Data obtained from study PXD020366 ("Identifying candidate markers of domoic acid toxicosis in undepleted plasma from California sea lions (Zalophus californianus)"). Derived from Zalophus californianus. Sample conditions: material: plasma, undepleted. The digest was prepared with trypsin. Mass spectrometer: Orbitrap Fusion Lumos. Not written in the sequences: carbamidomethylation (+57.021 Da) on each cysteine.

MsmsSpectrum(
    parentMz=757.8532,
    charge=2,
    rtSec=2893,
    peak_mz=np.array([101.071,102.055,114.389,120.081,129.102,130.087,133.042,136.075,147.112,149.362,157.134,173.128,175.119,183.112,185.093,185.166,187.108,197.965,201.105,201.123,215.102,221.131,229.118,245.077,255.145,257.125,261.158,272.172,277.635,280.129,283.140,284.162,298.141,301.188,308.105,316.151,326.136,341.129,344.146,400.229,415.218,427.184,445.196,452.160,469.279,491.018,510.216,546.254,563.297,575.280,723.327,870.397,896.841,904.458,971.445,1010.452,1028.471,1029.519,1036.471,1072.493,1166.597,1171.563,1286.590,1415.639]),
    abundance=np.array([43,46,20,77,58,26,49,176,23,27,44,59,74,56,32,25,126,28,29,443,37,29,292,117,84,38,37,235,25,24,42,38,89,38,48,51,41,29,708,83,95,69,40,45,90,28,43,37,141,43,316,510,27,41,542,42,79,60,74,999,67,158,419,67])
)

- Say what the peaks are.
  101.071 Imm-Q, 102.055 Imm-E, 120.081 Imm-F, 133.042 Imm-C(cam), 136.075 Imm-Y, 175.119 y1, 187.108 internal DV-CO, 201.123 a2, 215.102 internal DV, 229.118 b2, 245.077 internal ED, 255.145 y2-NH3, 272.172 y2, 308.105 internal FC, 316.151 a3, 326.136 b3-H2O, 344.146 b3, 400.229 y3, 427.184 y6-NH3++, 445.196 internal EDVT, 452.160 internal CYQ, 563.297 y4, 723.327 y5, 870.397 y6, 971.445 y7, 1072.493 y8, 1171.563 y9, 1286.590 y10, 1415.639 y11

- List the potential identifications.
  VEDVTTFCYQPR [99%]